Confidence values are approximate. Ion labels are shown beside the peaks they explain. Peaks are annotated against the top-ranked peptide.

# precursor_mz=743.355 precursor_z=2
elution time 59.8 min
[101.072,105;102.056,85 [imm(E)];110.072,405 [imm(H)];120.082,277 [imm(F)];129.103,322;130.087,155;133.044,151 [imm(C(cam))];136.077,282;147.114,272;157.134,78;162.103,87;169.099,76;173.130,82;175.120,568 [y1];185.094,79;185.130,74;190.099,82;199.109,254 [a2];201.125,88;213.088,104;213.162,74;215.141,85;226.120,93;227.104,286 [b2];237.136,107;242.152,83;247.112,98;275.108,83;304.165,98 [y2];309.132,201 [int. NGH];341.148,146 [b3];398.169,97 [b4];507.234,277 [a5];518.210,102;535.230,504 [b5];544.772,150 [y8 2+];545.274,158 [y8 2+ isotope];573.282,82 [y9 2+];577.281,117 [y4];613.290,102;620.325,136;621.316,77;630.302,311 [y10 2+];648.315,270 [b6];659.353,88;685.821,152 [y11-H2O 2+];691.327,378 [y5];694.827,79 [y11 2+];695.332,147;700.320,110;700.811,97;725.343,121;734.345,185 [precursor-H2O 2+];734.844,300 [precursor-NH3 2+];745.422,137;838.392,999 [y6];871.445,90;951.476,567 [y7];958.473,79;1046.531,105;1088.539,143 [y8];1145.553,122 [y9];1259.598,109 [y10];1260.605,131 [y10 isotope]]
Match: PENGHIFNC[Carbamidomethyl]IQ[Deamidated]R, probability 0.99
Modified residues: carbamidomethylation on C9 and deamidation on Q11
Chemical formula: C63H96N20O20S
Theoretical neutral mass: 1484.6830 Da
Intensity explained: 66%
Backbone bonds with an ion: 10 of 11
From protein: Glutathione S-transferase 3, mitochondrial (MGST3, O14880)
Position in protein: 48-59
Organism: Homo sapiens
Stretches of unproven order: C9-I10

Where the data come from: Taxon: Homo sapiens. Experimental condition: method: Q Exactive, LC-MS/MS. Fragmentation was done with HCD.